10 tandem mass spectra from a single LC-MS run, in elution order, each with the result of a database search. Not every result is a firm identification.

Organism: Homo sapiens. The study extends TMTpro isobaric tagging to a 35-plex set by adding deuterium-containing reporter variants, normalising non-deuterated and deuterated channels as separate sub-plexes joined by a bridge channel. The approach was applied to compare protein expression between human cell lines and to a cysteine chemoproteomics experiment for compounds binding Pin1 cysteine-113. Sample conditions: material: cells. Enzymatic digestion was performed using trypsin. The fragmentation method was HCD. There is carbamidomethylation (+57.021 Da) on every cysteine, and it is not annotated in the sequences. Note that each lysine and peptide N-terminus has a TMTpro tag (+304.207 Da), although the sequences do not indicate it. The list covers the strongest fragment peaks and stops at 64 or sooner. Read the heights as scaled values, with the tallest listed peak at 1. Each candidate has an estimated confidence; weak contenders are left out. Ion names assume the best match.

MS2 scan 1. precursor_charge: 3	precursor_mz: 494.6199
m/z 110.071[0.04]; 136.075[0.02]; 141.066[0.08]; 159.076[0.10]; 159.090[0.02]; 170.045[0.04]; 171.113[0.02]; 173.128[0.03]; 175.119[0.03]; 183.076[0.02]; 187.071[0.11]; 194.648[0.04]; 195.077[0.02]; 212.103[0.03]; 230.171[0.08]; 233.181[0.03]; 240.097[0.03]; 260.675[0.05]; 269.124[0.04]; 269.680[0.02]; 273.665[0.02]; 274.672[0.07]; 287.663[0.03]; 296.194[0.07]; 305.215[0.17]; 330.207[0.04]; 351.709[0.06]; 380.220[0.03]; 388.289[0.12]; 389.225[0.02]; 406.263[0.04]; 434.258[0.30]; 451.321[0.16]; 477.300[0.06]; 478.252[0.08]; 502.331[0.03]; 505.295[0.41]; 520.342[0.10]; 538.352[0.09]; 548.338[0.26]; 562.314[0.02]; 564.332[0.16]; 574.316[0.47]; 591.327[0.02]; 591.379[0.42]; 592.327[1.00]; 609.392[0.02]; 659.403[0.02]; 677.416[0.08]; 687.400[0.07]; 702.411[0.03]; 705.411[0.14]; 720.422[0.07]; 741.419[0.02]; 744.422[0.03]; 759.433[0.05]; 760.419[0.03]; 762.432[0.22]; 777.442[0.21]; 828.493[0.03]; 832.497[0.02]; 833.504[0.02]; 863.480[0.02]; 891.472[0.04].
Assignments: none made
Suggested sequence: none found

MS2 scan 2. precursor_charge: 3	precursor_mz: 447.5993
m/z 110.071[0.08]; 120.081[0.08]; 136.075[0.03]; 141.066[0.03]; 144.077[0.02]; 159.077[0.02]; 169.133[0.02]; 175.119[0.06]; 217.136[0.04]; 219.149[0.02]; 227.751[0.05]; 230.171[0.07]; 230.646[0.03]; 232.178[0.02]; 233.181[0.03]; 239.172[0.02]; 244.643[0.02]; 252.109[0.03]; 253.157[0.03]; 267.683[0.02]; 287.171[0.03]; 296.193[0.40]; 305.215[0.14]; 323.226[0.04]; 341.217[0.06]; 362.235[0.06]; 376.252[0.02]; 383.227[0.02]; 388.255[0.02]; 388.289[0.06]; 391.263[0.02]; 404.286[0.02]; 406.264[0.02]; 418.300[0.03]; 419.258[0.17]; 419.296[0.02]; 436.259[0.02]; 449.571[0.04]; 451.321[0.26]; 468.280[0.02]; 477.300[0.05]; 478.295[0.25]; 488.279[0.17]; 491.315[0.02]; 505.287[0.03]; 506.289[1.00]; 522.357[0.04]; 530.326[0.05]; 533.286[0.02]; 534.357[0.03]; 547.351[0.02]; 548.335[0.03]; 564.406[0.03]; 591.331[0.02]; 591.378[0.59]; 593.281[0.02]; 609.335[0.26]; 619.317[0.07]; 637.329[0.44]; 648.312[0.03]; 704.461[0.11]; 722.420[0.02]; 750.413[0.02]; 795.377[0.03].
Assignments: {"y1 +K": 451.32, "y2 +T[-18.0106]": 534.36, "y2(2+)": 267.68, "y3 +G": 591.38, "y3(2+)": 296.19, "y4 +L": 704.46, "b1 +G": 362.24, "b2 +G": 419.26, "b3 +S": 506.29, "b4 +M": 637.33, "b5 +L": 750.41, "b3-H2O": 488.28, "b4-H2O": 619.32, "a2": 391.26, "a3": 478.30, "a4": 609.34, "a5": 722.42, "internal-GT[-18.0106]": 141.07, "whole tag": 305.22}
Suggested sequence: GGSMLGT[-18.0106]K [0.90]

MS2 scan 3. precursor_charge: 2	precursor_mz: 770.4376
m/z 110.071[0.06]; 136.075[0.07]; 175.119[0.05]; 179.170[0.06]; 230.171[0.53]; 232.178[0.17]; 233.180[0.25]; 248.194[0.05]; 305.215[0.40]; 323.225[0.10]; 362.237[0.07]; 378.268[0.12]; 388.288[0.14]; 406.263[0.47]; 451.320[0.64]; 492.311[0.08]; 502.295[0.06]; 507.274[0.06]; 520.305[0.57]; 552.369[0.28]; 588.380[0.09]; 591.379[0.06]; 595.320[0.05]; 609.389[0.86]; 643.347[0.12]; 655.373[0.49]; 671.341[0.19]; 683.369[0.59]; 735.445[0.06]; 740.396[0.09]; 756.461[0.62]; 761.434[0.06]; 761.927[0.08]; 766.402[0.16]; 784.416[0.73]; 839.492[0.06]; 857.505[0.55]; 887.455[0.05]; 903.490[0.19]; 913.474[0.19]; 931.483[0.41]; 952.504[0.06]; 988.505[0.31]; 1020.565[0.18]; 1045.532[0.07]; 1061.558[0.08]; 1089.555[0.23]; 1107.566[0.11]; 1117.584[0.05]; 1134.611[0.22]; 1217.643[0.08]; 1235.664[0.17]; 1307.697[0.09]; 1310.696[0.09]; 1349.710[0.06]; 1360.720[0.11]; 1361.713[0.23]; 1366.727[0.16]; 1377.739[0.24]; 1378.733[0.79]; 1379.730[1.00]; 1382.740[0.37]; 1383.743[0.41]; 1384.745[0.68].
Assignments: {"y1 +K": 451.32, "y2 +T": 552.37, "y3 +G": 609.39, "y4 +F": 756.46, "y5 +T": 857.51, "y6 +Y": 1020.57, "y7 +N": 1134.61, "b1 +T": 406.26, "b2 +N": 520.31, "b3 +Y": 683.37, "b4 +T": 784.42, "b5 +F": 931.48, "b6 +G": 988.51, "b7 +T": 1089.56, "y3-H2O": 591.38, "y5-H2O": 839.49, "y7-NH3": 1117.58, "b2-H2O": 502.30, "b4-H2O": 766.40, "b5-H2O": 913.47, "a1": 378.27, "a2": 492.31, "a3": 655.37, "a5": 903.49, "a7": 1061.56, "precursor-H2O(2+)": 761.43, "precursor-NH3(2+)": 761.93, "Imm-Y": 136.08, "whole tag": 305.22}
Suggested sequence: TNYTFGTK [0.99]

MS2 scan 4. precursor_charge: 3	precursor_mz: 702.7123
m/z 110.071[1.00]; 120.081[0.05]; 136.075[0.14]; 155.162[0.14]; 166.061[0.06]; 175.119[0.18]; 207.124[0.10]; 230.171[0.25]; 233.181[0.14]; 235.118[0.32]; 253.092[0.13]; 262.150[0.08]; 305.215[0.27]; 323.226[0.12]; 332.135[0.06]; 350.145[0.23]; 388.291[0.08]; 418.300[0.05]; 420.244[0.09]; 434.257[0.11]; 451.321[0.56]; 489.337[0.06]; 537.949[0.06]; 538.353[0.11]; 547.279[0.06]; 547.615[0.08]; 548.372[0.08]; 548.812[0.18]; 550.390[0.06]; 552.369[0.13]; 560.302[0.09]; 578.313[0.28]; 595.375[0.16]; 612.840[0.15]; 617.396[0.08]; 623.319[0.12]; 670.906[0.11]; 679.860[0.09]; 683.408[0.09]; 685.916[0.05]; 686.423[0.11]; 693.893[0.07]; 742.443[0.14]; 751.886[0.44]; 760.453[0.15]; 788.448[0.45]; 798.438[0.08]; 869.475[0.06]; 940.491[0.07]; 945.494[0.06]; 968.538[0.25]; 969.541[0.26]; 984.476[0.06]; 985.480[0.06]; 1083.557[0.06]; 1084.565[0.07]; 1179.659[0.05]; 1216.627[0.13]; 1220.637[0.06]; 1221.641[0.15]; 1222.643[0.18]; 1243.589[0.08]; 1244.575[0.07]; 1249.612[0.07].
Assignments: {"y1 +K": 451.32, "y2 +S": 538.35, "y3 +G": 595.38, "y4 +F": 742.44, "y6 +PE": 968.54, "y7 +D": 1083.56, "b1 +E": 434.26, "b3 +GS": 578.31, "b5 +PI": 788.45, "b3-H2O": 560.30, "b9-H2O": 1216.63, "a5": 760.45, "internal-PHD": 350.15, "Imm-H": 110.07, "Imm-F": 120.08, "whole tag": 305.22, "y6+i": 969.54, "y7+i": 1084.57}
Suggested sequence: EGSPIPHDPEFGSK isolated at M+1 [0.99]

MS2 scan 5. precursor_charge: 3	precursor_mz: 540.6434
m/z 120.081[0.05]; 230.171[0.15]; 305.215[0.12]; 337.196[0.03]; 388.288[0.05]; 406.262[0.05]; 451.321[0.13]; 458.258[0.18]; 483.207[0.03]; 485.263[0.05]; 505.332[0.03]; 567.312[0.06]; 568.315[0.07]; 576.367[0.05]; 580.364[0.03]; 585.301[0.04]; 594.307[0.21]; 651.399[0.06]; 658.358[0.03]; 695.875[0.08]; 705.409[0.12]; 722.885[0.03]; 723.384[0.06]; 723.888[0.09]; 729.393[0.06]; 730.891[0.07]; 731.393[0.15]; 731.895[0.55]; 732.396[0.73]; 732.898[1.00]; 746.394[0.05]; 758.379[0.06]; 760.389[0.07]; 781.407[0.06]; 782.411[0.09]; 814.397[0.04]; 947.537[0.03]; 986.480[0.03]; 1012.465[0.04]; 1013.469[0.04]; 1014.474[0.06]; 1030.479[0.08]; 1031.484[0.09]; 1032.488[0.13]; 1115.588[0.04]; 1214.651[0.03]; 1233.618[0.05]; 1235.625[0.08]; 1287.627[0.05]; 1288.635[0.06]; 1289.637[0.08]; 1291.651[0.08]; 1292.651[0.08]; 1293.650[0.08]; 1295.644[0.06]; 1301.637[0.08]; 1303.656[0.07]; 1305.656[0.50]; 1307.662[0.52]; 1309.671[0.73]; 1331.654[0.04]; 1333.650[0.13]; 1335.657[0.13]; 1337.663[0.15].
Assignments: {"y1 +K": 451.32, "y2 +E": 580.36, "y3 +A": 651.40, "y5(2+) +LE[+21.9819]": 458.26, "y7 +AE": 1115.59, "y8 +V": 1214.65, "b1 +T": 406.26, "b2 +V": 505.33, "b3 +A": 576.37, "b4 +E": 705.41, "whole tag": 305.22}
Suggested sequence: TVAELEAEK with a sodium ion in place of a proton (+21.982 Da) (unlocalised) [0.40]

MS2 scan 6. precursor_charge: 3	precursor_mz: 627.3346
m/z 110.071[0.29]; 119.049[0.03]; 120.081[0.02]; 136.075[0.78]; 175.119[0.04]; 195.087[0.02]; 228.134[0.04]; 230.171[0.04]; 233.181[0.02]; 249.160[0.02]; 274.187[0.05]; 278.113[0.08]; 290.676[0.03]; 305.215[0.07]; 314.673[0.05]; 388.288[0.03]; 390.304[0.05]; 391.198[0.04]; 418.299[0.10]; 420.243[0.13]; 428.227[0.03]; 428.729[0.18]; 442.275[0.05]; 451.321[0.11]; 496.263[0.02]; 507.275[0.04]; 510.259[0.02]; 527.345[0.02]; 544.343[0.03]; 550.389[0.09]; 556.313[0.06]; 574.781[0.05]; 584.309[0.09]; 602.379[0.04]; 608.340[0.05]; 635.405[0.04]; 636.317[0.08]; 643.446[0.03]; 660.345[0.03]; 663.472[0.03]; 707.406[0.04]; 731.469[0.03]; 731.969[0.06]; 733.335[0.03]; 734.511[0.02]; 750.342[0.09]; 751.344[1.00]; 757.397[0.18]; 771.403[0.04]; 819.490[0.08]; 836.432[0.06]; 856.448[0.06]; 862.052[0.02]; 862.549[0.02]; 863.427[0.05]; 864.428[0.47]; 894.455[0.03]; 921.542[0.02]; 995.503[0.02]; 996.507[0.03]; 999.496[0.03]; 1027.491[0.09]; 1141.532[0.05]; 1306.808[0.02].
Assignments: {"y1 +R": 175.12, "y2 +V": 274.19, "y5 +AWE": 660.35, "y6 +P": 757.40, "y7 +H": 894.46, "y8 +T": 995.50, "b3 +M[+15.9949]GV": 608.34, "b4 +Y": 771.40, "b3-CH4SO": 544.34, "b4-CH4SO": 707.41, "Imm-H": 110.07, "Imm-Y": 136.08, "whole tag": 305.22, "y8+i": 996.51}
Suggested sequence: M[+15.9949]GVYITHPAWEVR isolated at M+1 [0.90]

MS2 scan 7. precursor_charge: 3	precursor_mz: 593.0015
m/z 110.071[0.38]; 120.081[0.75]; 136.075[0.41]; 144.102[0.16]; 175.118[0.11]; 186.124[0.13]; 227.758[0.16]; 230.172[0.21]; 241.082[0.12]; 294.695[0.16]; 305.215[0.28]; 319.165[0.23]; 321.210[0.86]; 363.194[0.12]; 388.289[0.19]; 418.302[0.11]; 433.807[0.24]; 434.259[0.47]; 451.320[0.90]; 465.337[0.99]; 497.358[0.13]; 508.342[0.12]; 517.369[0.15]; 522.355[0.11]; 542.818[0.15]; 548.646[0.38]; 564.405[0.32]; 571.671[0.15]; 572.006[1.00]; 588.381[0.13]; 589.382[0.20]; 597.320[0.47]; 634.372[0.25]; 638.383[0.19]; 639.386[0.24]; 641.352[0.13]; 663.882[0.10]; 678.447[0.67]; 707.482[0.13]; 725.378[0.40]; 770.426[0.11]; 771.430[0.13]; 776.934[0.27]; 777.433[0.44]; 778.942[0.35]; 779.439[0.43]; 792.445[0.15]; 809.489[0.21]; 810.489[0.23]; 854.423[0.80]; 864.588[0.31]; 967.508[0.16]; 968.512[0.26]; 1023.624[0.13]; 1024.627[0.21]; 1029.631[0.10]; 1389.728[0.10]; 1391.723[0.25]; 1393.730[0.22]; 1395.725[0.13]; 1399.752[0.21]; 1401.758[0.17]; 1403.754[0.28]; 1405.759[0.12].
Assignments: {"y1 +K": 451.32, "y2 +I": 564.41, "y3 +N": 678.45, "y4 +M": 809.49, "b1 +E": 434.26, "b2 +Y": 597.32, "b3 +Q": 725.38, "b4 +E": 854.42, "b5 +L": 967.51, "Imm-Y": 136.08, "whole tag": 305.22, "y4+i": 810.49, "b5+i": 968.51}
Suggested sequence: EYQELMNIK isolated at M+1 [0.99]

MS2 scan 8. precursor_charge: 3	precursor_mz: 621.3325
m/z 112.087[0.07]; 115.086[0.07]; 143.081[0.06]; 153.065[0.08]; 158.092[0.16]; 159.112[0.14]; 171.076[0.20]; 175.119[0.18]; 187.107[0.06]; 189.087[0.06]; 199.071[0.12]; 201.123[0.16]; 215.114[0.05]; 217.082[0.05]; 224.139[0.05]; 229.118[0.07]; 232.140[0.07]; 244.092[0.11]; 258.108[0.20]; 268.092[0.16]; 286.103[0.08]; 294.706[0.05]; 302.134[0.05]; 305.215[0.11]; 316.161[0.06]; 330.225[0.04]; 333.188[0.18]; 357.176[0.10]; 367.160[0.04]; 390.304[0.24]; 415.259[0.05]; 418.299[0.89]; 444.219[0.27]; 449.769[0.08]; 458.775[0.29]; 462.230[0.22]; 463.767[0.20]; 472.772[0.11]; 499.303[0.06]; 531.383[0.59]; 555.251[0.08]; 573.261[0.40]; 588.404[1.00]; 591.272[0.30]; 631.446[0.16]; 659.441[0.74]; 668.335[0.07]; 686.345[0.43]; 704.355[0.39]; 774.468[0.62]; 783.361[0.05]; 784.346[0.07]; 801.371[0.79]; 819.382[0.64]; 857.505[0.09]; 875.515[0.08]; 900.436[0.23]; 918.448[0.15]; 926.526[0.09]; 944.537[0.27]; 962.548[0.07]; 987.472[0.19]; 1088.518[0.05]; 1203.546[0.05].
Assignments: {"y1 +R": 175.12, "y2 +G": 232.14, "y3 +T": 333.19, "y4 +E": 462.23, "y5 +E[-18.0106]": 573.26, "y6 +L": 686.35, "y7 +D": 801.37, "y8 +V": 900.44, "y9 +S": 987.47, "y10 +T": 1088.52, "y11 +D": 1203.55, "b1 +I": 418.30, "b2 +L": 531.38, "b3 +G": 588.40, "b4 +A": 659.44, "b5 +D": 774.47, "b6 +T": 875.52, "b7 +S": 962.55, "y1-NH3": 158.09, "y2-NH3": 215.11, "y3-NH3": 316.16, "y4-H2O": 444.22, "y5-H2O": 555.25, "y6-H2O": 668.34, "y7-H2O": 783.36, "y7-NH3": 784.35, "b6-H2O": 857.51, "b7-H2O": 944.54, "a1": 390.30, "a4": 631.45, "internal-SV-CO": 159.11, "internal-TS-H2O": 171.08, "internal-SV": 187.11, "internal-TS": 189.09, "internal-DT-H2O": 199.07, "internal-DL-CO": 201.12, "internal-DT": 217.08, "internal-DL": 229.12, "internal-GAD": 244.09, "internal-SVD": 302.13, "internal-LGAD": 357.18, "Imm-R-NH3": 112.09, "whole tag": 305.22}
Suggested sequence: ILGADTSVDLE[-18.0106]ETGR [0.70]; or ILGADTSVD[-18.0106]LEETGR [0.10]; or ILGADTSVDLEE[-18.0106]TGR [0.05]
Same sequence; the site is what is uncertain.

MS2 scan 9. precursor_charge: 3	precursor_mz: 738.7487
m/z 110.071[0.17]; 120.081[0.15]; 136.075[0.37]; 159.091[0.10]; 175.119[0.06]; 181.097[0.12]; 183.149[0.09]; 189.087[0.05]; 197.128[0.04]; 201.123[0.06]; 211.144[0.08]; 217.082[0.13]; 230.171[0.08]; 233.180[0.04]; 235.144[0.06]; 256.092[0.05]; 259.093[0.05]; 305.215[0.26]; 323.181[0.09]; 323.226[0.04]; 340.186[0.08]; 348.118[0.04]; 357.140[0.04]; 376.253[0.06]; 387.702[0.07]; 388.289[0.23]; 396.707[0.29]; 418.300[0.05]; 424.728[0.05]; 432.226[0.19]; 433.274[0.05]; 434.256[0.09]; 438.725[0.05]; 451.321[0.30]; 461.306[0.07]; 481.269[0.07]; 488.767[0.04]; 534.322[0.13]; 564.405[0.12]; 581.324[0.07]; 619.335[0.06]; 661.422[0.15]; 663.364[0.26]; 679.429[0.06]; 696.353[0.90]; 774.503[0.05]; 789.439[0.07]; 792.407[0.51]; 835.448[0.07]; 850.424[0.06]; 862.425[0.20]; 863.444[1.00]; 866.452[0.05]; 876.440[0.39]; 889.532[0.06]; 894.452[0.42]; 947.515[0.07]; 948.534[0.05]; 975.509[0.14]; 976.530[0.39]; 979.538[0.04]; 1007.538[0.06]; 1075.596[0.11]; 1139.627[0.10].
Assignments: {"y1 +K": 451.32, "y2 +L": 564.41, "y3 +D[-18.0106]": 661.42, "y4 +I": 774.50, "y5 +D": 889.53, "y7 +YS": 1139.63, "b1 +A": 376.25, "b2 +G": 433.27, "b3 +T": 534.32, "b4 +E": 663.36, "b5 +E": 792.41, "b6 +A": 863.44, "b7 +I": 976.53, "b8 +V": 1075.60, "a6": 835.45, "a7": 948.53, "Imm-Y": 136.08, "whole tag": 305.22}
Suggested sequence: AGTEEAIVYSDID[-18.0106]LK [0.80]; or AGTEEAIVYSD[-18.0106]IDLK [0.05]
Same sequence; the site is what is uncertain.

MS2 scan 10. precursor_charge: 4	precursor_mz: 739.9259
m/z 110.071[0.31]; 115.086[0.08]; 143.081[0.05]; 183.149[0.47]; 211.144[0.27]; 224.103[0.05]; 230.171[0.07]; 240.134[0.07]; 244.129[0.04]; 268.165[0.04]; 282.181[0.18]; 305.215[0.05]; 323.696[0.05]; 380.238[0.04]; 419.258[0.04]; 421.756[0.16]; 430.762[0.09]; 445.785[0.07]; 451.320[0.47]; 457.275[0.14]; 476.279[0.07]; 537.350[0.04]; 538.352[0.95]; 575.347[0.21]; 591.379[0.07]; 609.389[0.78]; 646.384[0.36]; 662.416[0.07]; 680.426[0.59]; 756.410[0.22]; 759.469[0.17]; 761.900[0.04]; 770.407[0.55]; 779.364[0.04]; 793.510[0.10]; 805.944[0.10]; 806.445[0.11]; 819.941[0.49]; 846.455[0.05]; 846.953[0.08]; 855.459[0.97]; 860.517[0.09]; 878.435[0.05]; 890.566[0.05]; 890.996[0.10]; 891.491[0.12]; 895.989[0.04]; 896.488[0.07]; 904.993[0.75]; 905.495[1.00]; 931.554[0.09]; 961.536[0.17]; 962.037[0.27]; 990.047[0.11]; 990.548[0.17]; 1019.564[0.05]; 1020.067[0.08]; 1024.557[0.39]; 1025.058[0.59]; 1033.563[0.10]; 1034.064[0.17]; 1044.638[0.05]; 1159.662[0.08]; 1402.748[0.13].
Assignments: {"y1 +K": 451.32, "y2 +S": 538.35, "y3 +A": 609.39, "y4 +A": 680.43, "y5 +L": 793.51, "y6 +P": 890.57, "y6(2+)": 445.79, "b1 +N": 419.26, "b2 +G": 476.28, "b3 +V": 575.35, "b4 +A": 646.38, "b5 +L": 759.47, "b6 +T": 860.52, "b7 +A": 931.55, "b8 +L": 1044.64, "b9 +D": 1159.66, "b11 +QD": 1402.75, "b12(2+) +H": 770.41, "b13(2+) +V": 819.94, "b14(2+) +A": 855.46, "b15(2+) +V": 904.99, "b16(2+) +L": 961.54, "b17(2+) +G": 990.05, "b18(2+) +S": 1033.56, "y3-H2O": 591.38, "y4-H2O": 662.42, "b12-NH3(2+)": 761.90, "b14-H2O(2+)": 846.46, "b14-NH3(2+)": 846.95, "b15-H2O(2+)": 895.99, "b15-NH3(2+)": 896.49, "b18-H2O(2+)": 1024.56, "b18-NH3(2+)": 1025.06, "internal-AA-CO": 115.09, "internal-AA": 143.08, "internal-PL-CO": 183.15, "internal-PL": 211.14, "internal-PLA": 282.18, "Imm-H": 110.07, "whole tag": 305.22, "b15(2+)+i": 905.50, "b16(2+)+i": 962.04, "b17(2+)+i": 990.55, "b18(2+)+i": 1034.06}
Suggested sequence: NGVALTALDQDHVAVLGSPLAASK isolated at M+1 [0.99]